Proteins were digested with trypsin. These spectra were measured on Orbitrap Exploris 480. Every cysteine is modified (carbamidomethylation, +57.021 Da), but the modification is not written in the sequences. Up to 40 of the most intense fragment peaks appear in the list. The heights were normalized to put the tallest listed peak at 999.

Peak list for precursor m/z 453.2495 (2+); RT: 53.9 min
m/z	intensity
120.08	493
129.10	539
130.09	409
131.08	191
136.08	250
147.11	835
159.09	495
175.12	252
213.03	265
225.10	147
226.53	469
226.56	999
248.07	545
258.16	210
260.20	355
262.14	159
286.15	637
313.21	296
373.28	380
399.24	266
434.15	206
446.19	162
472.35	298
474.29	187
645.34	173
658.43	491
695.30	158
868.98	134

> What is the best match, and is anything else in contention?
SCWVIIK (very high)

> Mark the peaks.
y(1) = 147.11, y(2) = 260.20, y(3) = 373.28, y(4) = 472.35, y(5) = 658.43, b(2) = 248.07, b(3) = 434.15, y(1)-H2O = 129.10, y(1)-NH3 = 130.09, internal-WV-CO = 258.16, internal-WV = 286.15, internal-WVI = 399.24, internal-CWV = 446.19, Imm-W = 159.09

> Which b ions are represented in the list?
b2 and b3.

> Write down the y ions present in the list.
y1, y2, y3, y4 and y5.

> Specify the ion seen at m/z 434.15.
Peak m/z 434.15 -> b(3): the first 3 residues (SCW), charge 1+.